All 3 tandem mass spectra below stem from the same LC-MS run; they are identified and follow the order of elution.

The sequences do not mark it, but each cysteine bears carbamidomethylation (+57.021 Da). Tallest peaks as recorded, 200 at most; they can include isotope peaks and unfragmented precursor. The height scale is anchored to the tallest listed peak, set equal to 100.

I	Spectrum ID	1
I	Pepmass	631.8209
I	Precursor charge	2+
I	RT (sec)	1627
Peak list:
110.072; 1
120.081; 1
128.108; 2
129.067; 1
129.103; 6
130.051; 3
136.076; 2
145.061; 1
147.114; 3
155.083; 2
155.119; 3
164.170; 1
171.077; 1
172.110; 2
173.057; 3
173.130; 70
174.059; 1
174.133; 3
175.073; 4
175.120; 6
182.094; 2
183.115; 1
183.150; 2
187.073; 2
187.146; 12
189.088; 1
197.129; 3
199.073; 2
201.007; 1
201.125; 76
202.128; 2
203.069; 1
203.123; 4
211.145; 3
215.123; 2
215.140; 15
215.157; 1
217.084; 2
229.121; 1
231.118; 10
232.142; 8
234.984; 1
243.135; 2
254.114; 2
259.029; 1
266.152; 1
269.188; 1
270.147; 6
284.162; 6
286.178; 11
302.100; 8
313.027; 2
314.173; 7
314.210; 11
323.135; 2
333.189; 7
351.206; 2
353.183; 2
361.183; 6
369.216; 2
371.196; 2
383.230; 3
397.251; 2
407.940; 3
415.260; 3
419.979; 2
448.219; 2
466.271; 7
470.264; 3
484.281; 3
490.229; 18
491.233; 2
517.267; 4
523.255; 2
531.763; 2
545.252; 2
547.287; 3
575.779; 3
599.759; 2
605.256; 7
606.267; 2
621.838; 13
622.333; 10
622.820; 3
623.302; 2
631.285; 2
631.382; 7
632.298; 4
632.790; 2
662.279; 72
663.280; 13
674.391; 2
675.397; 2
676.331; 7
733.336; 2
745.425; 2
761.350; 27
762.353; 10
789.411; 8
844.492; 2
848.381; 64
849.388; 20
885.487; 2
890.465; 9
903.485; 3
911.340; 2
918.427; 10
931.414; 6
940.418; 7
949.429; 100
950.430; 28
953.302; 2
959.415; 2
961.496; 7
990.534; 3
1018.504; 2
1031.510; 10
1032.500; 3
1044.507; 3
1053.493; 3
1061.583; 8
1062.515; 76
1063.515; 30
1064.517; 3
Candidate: TVITSVGDEEGR
Estimated confidence: 0.99
Mods: none
Molecular formula: C51H87N15O22
Precursor mass error: +9.7 ppm
Share of listed intensity explained: 71%
Order taken from the database: T1-V2
What each peak is: 145.061 [int(GD-CO)]; 171.077 [int(TS-H2O)]; 173.057 [int(GD)]; 173.130 [a2]; 174.133 [a2 iso1]; 175.120 [y1]; 183.115 [b2-H2O]; 187.073 [int(EG)]; 187.146 [int(IT-CO)]; 189.088 [int(TS)]; 197.129 [int(IT-H2O)]; 201.125 [b2]; 202.128 [b2 iso1]; 215.140 [int(IT)]; 232.142 [y2]; 302.100 [int(GDE)]; 314.210 [b3]; 361.183 [y3]; 397.251 [b4-H2O]; 415.260 [b4]; 484.281 [b5-H2O]; 490.229 [y4]; 491.233 [y4 iso1]; 531.763 [y10^2]; 605.256 [y5]; 622.820 [precursor-H2O^2]; 623.302 [precursor-NH3^2]; 662.279 [y6]; 663.280 [y6 iso1]; 761.350 [y7]; 762.353 [y7 iso1]; 848.381 [y8]; 849.388 [y8 iso1]; 931.414 [y9-H2O]; 949.429 [y9]; 950.430 [y9 iso1]; 1044.507 [y10-H2O]; 1062.515 [y10]; 1063.515 [y10 iso1]; 1064.517 [y10 iso2]

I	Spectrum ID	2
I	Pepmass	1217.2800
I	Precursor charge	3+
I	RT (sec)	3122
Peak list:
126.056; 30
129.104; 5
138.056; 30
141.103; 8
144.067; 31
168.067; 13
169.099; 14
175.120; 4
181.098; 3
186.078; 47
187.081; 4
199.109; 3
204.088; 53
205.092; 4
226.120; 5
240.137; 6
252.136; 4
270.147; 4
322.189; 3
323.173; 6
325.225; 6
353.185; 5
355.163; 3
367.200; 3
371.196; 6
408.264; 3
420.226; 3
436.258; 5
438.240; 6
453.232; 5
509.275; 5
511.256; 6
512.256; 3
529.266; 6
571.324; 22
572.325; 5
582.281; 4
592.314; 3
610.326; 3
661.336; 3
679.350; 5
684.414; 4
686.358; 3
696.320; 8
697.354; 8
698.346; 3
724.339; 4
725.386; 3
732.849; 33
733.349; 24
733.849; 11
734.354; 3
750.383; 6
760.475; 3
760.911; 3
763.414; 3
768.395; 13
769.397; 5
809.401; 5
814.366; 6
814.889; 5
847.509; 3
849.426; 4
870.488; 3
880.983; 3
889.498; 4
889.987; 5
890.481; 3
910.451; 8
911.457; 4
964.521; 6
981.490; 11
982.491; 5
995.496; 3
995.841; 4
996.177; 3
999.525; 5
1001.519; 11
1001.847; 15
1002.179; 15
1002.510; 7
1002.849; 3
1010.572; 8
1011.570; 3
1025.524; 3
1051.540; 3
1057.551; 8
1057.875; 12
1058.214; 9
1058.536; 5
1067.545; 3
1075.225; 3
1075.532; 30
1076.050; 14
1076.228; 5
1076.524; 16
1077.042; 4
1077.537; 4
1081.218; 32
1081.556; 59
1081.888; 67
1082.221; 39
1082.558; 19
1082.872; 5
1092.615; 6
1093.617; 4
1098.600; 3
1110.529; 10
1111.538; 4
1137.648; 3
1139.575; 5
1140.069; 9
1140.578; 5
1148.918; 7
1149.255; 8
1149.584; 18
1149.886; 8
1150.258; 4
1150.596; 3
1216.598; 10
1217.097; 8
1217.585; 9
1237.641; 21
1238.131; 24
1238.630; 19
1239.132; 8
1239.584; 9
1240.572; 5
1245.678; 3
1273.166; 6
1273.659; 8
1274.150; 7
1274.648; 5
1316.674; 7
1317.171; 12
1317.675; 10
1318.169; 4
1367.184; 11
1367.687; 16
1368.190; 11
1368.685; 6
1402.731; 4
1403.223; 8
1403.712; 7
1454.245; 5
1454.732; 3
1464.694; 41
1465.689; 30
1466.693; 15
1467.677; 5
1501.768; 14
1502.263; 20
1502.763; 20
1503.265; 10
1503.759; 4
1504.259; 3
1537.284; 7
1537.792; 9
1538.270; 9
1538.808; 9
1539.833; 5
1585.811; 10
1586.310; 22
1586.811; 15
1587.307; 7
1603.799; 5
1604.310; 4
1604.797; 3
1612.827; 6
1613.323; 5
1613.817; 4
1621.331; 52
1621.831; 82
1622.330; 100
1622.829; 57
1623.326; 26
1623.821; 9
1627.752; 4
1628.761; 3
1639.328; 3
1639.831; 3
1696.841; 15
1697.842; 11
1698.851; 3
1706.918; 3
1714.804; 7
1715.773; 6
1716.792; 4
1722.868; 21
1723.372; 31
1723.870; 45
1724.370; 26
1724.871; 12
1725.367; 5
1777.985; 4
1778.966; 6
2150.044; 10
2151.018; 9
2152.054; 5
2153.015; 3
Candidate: (ac)-PTAPAPAPTATSAPVKPGPALSYPQEEATLNEMFR
Estimated confidence: 0.90
Mods: acetylation on the N-terminus
Molecular formula: C163H253N41O52S
Precursor mass error: +1.3 ppm
Share of listed intensity explained: 46%
Order taken from the database: P1-P4, P8-T9, P14-V15, P17-L21, P24-Q25
What each peak is: 175.120 [y1]; 226.120 [int(GPA)]; 240.137 [int(APA)]; 252.136 [int(PGP)]; 270.147 [int(TAP)]; 322.189 [y2]; 323.173 [int(PGPA)]; 325.225 [int(PVK)]; 355.163 [int(PQE)]; 367.200 [int(PAPT)]; 371.196 [int(PTAT)]; 436.258 [int(PGPAL)]; 438.240 [int(PAPTA)]; 453.232 [y3]; 529.266 [int(PTATSA)]; 582.281 [y4]; 696.320 [y5]; 724.339 [y12-NH3^2]; 732.849 [y12^2]; 733.349 [y12^2 iso1]; 733.849 [y12^2 iso2]; 734.354 [y12^2 iso3]; 809.401 [y6]; 910.451 [y7]; 911.457 [y7 iso1]; 981.490 [y8]; 982.491 [y8 iso1]; 1075.532 [y19^2]; 1110.529 [y9]; 1111.538 [y9 iso1]; 1139.575 [y20^2]; 1140.069 [y20^2 iso1]; 1140.578 [y20^2 iso2]; 1237.641 [y22^2]; 1238.131 [y22^2 iso1]; 1238.630 [y22^2 iso2]; 1239.132 [y22^2 iso3]; 1239.584 [y10]; 1273.166 [y23^2]; 1273.659 [y23^2 iso1]; 1274.150 [y23^2 iso2]; 1274.648 [y23^2 iso3]; 1316.674 [y24^2]; 1317.171 [y24^2 iso1]; 1317.675 [y24^2 iso2]; 1318.169 [y24^2 iso3]; 1367.184 [y25^2]; 1367.687 [y25^2 iso1]; 1368.190 [y25^2 iso2]; 1368.685 [y25^2 iso3]; 1402.731 [y26^2]; 1403.223 [y26^2 iso1]; 1403.712 [y26^2 iso2]; 1464.694 [y12]; 1465.689 [y12 iso1]; 1466.693 [y12 iso2]; 1501.768 [y28^2]; 1502.263 [y28^2 iso1]; 1502.763 [y28^2 iso2]; 1503.265 [y28^2 iso3]; 1537.284 [y29^2]; 1537.792 [y29^2 iso1]; 1585.811 [y30^2]; 1586.310 [y30^2 iso1]; 1586.811 [y30^2 iso2]; 1587.307 [y30^2 iso3]; 1612.827 [y31-NH3^2]; 1613.323 [y31-NH3^2 iso1]; 1613.817 [y31-NH3^2 iso2]; 1621.331 [y31^2]; 1621.831 [y31^2 iso1]; 1622.330 [y31^2 iso2]; 1622.829 [y31^2 iso3]; 1627.752 [y13]; 1628.761 [y13 iso1]; 1696.841 [y33-NH3^2]; 1714.804 [y14]; 2150.044 [y19]

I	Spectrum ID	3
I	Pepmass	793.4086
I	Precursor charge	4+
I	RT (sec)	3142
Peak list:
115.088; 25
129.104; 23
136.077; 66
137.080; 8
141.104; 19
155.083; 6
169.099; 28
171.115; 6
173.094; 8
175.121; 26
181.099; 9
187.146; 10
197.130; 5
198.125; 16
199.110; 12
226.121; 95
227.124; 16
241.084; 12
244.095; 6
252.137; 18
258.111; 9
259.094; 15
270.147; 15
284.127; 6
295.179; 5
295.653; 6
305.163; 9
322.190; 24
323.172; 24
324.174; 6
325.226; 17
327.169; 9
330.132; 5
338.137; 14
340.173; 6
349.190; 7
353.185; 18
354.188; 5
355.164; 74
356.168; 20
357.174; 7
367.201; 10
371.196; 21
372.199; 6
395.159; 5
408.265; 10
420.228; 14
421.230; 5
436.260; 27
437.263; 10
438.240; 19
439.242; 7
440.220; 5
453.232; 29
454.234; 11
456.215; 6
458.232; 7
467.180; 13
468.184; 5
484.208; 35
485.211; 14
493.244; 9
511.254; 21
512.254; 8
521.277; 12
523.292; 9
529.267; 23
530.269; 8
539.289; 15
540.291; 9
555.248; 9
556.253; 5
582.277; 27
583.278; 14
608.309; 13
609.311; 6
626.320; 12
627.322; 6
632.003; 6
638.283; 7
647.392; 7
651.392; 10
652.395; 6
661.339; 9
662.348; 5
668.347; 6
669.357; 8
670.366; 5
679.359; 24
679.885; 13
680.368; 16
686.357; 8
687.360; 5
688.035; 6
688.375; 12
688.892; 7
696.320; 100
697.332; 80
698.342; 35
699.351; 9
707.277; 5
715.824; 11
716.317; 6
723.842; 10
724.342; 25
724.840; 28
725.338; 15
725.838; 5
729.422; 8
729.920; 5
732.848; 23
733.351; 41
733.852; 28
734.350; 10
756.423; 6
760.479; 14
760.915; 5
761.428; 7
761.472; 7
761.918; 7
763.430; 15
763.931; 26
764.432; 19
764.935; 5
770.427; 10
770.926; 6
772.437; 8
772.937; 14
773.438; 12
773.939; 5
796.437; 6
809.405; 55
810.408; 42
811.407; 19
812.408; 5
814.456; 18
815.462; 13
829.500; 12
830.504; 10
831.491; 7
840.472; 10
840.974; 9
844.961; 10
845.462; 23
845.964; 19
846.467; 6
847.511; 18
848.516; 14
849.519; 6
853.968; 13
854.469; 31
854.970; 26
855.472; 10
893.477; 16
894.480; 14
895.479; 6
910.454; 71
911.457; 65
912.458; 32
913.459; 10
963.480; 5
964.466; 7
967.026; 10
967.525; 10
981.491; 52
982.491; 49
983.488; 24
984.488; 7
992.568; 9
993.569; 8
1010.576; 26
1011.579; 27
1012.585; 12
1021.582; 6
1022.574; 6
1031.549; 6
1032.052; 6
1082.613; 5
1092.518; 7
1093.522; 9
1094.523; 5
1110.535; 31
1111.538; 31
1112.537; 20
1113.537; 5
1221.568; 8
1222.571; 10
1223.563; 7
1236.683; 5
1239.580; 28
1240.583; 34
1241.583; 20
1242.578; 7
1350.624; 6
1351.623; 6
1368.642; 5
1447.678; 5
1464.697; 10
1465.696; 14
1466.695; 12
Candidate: PAPTATSAPVKPGPALSYPQEEATLNEMFR
Estimated confidence: 0.99
Mods: none
Molecular formula: C141H220N36O45S
Precursor mass error: +9.4 ppm
Share of listed intensity explained: 69%
Order taken from the database: P1-A2, P3-T4, A8-V10, P12-S17, P19-Q20
What each peak is: 136.077 [immonium Y]; 137.080 [immonium Y iso1]; 141.104 [a2]; 155.083 [int(PG)]; 169.099 [b2]; 171.115 [int(PT-CO)]; 173.094 [int(TA)]; 175.121 [y1]; 181.099 [int(PT-H2O)]; 197.130 [int(PV)]; 198.125 [int(PQ-CO)]; 199.110 [int(PT)]; 226.121 [int(PQ)]; 227.124 [int(PQ) iso1]; 241.084 [int(EE-H2O)]; 244.095 [int(NE)]; 252.137 [int(PGP)]; 258.111 [int(QE)]; 259.094 [int(EE)]; 270.147 [int(APT)]; 305.163 [y2-NH3]; 322.190 [y2]; 323.172 [int(PGPA)]; 324.174 [int(PGPA) iso1]; 325.226 [int(PVK)]; 330.132 [int(EEA)]; 349.190 [b4-H2O]; 355.164 [int(PQE)]; 356.168 [int(PQE) iso1]; 357.174 [int(PQE) iso2]; 367.201 [b4]; 371.196 [int(PTAT)]; 372.199 [int(PTAT) iso1]; 420.228 [b5-H2O]; 421.230 [b5-H2O iso1]; 436.260 [int(PGPAL)]; 437.263 [int(PGPAL) iso1]; 438.240 [b5]; 439.242 [b5 iso1]; 453.232 [y3]; 454.234 [y3 iso1]; 458.232 [int(TLNE)]; 484.208 [int(PQEE)]; 485.211 [int(PQEE) iso1]; 521.277 [b6-H2O]; 523.292 [int(PGPALS)]; 529.267 [int(PTATSA)]; 530.269 [int(PTATSA) iso1]; 539.289 [b6]; 540.291 [b6 iso1]; 555.248 [int(PQEEA)]; 556.253 [int(PQEEA) iso1]; 582.277 [y4]; 583.278 [y4 iso1]; 608.309 [b7-H2O]; 609.311 [b7-H2O iso1]; 626.320 [b7]; 627.322 [b7 iso1]; 696.320 [y5]; 723.842 [y12-H2O^2]; 724.342 [y12-NH3^2]; 724.840 [y12-NH3^2 iso1]; 725.338 [y12-NH3^2 iso2]; 725.838 [y12-NH3^2 iso3]; 732.848 [y12^2]; 733.351 [y12^2 iso1]; 733.852 [y12^2 iso2]; 734.350 [y12^2 iso3]; 763.430 [b17-H2O^2]; 763.931 [b17-H2O^2 iso1]; 764.432 [b17-H2O^2 iso2]; 764.935 [b17-H2O^2 iso3]; 772.437 [b17^2]; 772.937 [b17^2 iso1]; 773.438 [b17^2 iso2]; 773.939 [b17^2 iso3]; 809.405 [y6]; 810.408 [y6 iso1]; 811.407 [y6 iso2]; 812.408 [y6 iso3]; 844.961 [b18-H2O^2]; 853.968 [b18^2]; 893.477 [b10]; 894.480 [b10 iso1]; 895.479 [b10 iso2]; 910.454 [y7]; 911.457 [y7 iso1]; 912.458 [y7 iso2]; 913.459 [y7 iso3]; 963.480 [y8-H2O]; 964.466 [y8-NH3]; 981.491 [y8]; 982.491 [y8 iso1]; 983.488 [y8 iso2]; 984.488 [y8 iso3]; 1021.582 [b11]; 1092.518 [y9-H2O]; 1093.522 [y9-H2O iso1]; 1094.523 [y9-H2O iso2]; 1110.535 [y9]; 1111.538 [y9 iso1]; 1112.537 [y9 iso2]; 1113.537 [y9 iso3]; 1221.568 [y10-H2O]; 1222.571 [y10-H2O iso1]; 1239.580 [y10]; 1240.583 [y10 iso1]; 1241.583 [y10 iso2]; 1242.578 [y10 iso3]; 1350.624 [y11-NH3]; 1351.623 [y11-NH3 iso1]; 1447.678 [y12-NH3]; 1464.697 [y12]; 1465.696 [y12 iso1]; 1466.695 [y12 iso2]

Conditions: Sampled organism(s): Homo sapiens. The fragmentation method was HCD.